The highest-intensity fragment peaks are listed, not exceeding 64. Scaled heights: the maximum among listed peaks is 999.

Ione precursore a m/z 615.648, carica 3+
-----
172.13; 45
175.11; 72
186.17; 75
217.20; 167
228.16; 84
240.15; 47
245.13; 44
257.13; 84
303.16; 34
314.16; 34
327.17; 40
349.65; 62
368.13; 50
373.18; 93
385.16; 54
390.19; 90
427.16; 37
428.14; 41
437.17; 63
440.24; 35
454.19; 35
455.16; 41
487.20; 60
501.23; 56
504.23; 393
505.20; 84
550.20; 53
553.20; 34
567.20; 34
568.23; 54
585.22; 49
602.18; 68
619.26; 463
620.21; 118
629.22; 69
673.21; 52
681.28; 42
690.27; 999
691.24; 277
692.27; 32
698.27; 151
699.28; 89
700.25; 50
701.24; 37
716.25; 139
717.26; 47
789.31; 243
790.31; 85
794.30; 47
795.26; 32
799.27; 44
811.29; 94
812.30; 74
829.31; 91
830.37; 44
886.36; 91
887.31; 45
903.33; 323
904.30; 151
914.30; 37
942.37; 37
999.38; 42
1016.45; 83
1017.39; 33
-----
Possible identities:
  MIQQQSLLNVADNSGAR	very strong, 99%
Modifications: none
Formula: C75H129N25O27S
Calculated mass: 1843.9210 Da
Precursor neutral mass: 1843.922 Da
Order not fixed by the main ion series: M1-I2, G15-A16
Fragment matches: 690.27 is y7, 619.26 is y6, 504.23 is y5, 903.33 is y9, 691.24 is y7 isotope, 789.31 is y8, 698.27 is b6-H2O, 904.30 is y9 isotope, 716.25 is b6, 620.21 is y6 isotope, 811.29 is b7-H2O, 373.18 is b3, 829.31 is b7, 886.36 is y9-NH3, 390.19 is y4, 790.31 is y8 isotope, 505.20 is y5 isotope, 1016.45 is y10, 175.11 is y1, 629.22 is b5, 602.18 is y6-NH3, 487.20 is y5-NH3, 501.23 is b4, 717.26 is b6 isotope, 887.31 is y9-NH3 isotope, 245.13 is b2, 830.37 is b7 isotope, 942.37 is b8, 303.16 is y3, 1017.39 is y10 isotope

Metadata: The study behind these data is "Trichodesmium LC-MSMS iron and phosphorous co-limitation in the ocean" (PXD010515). Material from Trichodesmium erythraeum IMS101 was analysed. Proteins extracted, embedded in polyacrylamide tube gel, reduced, alkylated, trypsin digested, peptides extracted; label-free LC-MS/MS on Orbitrap Fusion. Digestion of the proteins employed trypsin. Instrument for these spectra: Orbitrap Fusion. Fragment tolerance: 0.5 m/z.